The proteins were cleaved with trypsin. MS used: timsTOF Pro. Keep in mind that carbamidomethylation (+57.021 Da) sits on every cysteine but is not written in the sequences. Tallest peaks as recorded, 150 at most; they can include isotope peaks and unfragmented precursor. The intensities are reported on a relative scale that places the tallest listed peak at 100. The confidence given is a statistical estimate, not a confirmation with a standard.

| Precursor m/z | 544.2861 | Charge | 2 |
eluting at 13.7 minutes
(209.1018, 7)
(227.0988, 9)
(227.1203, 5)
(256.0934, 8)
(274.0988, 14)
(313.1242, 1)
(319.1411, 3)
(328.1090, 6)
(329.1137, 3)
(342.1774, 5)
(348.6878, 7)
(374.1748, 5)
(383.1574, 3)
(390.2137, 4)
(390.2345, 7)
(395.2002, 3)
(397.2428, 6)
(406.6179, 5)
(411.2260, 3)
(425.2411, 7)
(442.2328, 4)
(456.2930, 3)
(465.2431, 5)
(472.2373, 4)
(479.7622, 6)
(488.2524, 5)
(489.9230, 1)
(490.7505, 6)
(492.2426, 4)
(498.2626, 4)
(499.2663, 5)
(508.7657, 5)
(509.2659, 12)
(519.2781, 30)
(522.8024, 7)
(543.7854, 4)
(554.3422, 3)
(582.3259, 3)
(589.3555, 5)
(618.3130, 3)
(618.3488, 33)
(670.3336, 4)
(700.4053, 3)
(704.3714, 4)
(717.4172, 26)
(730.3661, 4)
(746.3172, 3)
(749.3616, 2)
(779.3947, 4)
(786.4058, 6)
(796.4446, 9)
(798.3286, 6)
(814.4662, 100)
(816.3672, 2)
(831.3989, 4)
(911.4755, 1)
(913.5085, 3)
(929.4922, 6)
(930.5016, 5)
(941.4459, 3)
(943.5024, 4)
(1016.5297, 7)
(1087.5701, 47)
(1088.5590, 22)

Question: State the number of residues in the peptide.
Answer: It contains 10 residues.

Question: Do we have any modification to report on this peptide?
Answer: Negative.

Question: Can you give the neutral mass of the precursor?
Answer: 1086.558 Da = 2 × (m/z − 1.00728).

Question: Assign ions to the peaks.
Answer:
* 256.0934 = b3-H2O
* 274.0988 = b3
* 390.2345 = y3
* 411.2260 = internal DPVV
* 425.2411 = internal PVVE
* 465.2431 = y8(2+)
* 472.2373 = internal VEKD
* 508.7657 = y9(2+)
* 519.2781 = y4
* 618.3488 = y5
* 717.4172 = y6
* 796.4446 = y7-H2O
* 814.4662 = y7
* 911.4755 = y8-H2O
* 929.4922 = y8
* 930.5016 = y8 M+1
* 941.4459 = b9
* 1016.5297 = y9

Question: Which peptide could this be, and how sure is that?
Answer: ASDPVVEKDK (almost certain, 99%)

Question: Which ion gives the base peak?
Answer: m/z: 814.4662 | Ion: y7 | Description: the last 7 residues (PVVEKDK), charge 1+

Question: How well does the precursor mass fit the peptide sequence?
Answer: Theoretical m/z 544.2851; mass error +1.8 ppm.

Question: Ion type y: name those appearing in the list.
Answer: y3, y4, y5, y6, y7, y8 and y9.